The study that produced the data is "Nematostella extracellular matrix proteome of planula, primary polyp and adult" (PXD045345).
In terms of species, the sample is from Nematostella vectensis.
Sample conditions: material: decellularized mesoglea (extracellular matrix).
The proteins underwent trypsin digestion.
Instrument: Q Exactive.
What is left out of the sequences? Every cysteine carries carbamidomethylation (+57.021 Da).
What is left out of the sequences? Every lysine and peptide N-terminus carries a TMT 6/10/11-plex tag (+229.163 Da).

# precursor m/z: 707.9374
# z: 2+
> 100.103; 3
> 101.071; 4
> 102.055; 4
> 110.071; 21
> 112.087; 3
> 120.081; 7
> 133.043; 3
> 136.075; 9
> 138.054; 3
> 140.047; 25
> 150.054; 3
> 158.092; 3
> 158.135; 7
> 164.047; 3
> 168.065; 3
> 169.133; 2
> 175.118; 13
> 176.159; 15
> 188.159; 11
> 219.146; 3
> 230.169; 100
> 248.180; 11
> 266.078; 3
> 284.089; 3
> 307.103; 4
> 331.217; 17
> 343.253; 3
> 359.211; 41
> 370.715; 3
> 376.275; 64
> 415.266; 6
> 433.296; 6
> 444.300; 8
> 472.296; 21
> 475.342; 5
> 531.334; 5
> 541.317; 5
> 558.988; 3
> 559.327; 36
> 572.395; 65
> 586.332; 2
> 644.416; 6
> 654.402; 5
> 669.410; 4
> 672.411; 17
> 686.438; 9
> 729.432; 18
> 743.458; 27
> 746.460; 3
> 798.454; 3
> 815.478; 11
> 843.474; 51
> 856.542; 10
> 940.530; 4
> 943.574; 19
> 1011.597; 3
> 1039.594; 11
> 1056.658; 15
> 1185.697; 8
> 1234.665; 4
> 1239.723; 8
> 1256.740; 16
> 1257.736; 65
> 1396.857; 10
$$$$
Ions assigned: 102.06 (E immonium); 230.17 (intact tag); 331.22 (a_1); 359.21 (b_1); 376.28 (y_1); 444.30 (a_2); 472.30 (b_2); 475.34 (y_2); 531.33 (a_3); 541.32 (b_3-H2O); 559.33 (b_3); 572.40 (y_3); 644.42 (a_4); 654.40 (b_4-H2O); 669.41 (y_4-NH3); 672.41 (b_4); 686.44 (y_4); 729.43 (b_5); 743.46 (y_5); 815.48 (a_6); 843.47 (b_6); 856.54 (y_6); 940.53 (b_7); 943.57 (y_7); 1011.60 (a_8); 1039.59 (b_8); 1056.66 (y_8)
First choice: ELSLGNPVK
Estimated probability: 0.99
Precursor mass error: +0.4 ppm; Share of listed intensity explained: 66%; Protein: Tetratricopeptide repeat protein 38 (NEMVEDRAFT_v1g157950, A7RFK6); Position in protein: 114-122; Species: Nematostella vectensis; Neutral mass: 1413.860 Da; Residues whose order the peaks leave open: none